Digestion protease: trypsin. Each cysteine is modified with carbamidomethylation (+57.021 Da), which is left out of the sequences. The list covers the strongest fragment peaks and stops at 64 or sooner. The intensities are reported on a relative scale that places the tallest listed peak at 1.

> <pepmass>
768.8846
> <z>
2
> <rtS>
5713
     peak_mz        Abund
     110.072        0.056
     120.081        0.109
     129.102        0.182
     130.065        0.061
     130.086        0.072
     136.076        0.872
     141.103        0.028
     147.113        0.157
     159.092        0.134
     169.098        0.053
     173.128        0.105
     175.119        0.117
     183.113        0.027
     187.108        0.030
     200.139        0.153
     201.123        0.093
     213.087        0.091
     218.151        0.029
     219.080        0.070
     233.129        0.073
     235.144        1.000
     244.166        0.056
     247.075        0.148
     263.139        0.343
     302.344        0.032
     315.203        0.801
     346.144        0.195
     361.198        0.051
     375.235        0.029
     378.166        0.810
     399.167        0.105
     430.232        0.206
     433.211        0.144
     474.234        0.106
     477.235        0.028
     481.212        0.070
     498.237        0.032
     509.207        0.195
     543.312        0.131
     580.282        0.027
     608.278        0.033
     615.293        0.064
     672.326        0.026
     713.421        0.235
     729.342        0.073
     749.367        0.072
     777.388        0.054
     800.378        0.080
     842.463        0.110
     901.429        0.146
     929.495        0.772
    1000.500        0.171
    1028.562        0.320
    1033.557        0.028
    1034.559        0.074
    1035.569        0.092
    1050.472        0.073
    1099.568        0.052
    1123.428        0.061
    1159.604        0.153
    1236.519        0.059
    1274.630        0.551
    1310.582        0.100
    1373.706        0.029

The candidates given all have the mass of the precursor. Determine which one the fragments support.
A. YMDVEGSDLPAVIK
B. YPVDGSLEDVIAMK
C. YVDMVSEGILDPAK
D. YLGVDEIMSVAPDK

Answer: C, YVDMVSEGILDPAK. Matched ions (b and y): 4 for A, 2 for B, 16 for C and 3 for D.

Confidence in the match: 0.99
Labelled peaks: 129.102 y1-H2O; 130.086 y1-NH3; 136.076 imm. Y; 141.103 int(PA-CO); 147.113 y1; 169.098 int(PA); 187.108 int(VS); 200.139 y2-H2O; 201.123 y2-NH3; 213.087 int(DP); 218.151 y2; 219.080 int(DM-CO); 235.144 a2; 247.075 int(DM); 263.139 b2; 315.203 y3; 346.144 int(VDM); 378.166 b3; 430.232 y4; 481.212 a4; 509.207 b4; 543.312 y5; 580.282 a5; 608.278 b5; 713.421 y7; 842.463 y8; 929.495 y9; 1028.562 y10; 1159.604 y11; 1274.630 y12; 1373.706 y13